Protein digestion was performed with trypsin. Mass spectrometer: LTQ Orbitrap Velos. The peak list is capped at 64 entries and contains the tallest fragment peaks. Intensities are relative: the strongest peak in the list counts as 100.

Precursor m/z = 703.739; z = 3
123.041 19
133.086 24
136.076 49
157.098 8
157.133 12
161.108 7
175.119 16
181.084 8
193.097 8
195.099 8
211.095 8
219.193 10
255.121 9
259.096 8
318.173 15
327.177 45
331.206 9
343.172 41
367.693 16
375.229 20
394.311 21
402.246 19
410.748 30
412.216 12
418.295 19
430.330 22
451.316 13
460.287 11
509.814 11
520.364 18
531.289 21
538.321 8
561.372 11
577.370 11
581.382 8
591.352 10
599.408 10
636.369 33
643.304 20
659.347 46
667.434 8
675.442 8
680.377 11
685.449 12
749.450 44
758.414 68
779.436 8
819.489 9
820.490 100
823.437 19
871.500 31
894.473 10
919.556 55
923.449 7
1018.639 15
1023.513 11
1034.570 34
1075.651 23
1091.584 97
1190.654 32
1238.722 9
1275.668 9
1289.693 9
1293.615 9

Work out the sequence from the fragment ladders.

Precursor record: m/z 703.739 | charge 3+ | neutral mass 2108.195 Da.

y series, read from the C-terminus, starting from water plus a proton (19.018):
y1 175.119: +156.101 = R
y ion 331.206: +156.087 = a gap, perhaps R, or G + V
y ion 402.246: +71.040 = A
y ion 531.289: +129.043 = E
y ion 659.347: +128.058 = Q
y ion 758.414: +99.067 = V
y ion 871.500: +113.086 = L/I
y ion 1034.570: +163.070 = Y
y ion 1091.584: +57.014 = G
y ion 1190.654: +99.070 = V
End of the y ladder to MH+: 918.55 = residues not identified by this step

Reading the b ions from the N-terminus, with a proton (1.007) as the start:
b1 418.295: +417.288 = L/I with the terminal +304.21
b3 636.369: +218.074 = a gap, perhaps A + M(+15.99), or M + S
b4 749.450: +113.081 = L/I
b5 820.490: +71.040 = A
b6 919.556: +99.066 = V
b ion 1075.651: +156.095 = a gap, perhaps R, or G + V
b ion 1238.722: +163.071 = Y

What the steps support is [iTRAQ8plex]-L[gap 218.074]LAVVGYLVQEA[gap 156.087]R; they leave the rest open. L = Leu or Ile.

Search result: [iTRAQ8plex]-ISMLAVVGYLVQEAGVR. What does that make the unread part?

218.074 = SM (calculated 218.073)
156.087 = GV (calculated 156.090)
The peptide's calculated mass is 2108.197 Da.

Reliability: very strong
Peak labels:
136.076: Y immonium
157.098: VG internal
175.119: y1
331.206: y3
402.246: y4
418.295: b1
531.289: y5
636.369: b3
659.347: y6
749.450: b4
758.414: y7
820.490: b5
871.500: y8
919.556: b6
1034.570: y9
1075.651: b8
1091.584: y10
1190.654: y11
1238.722: b9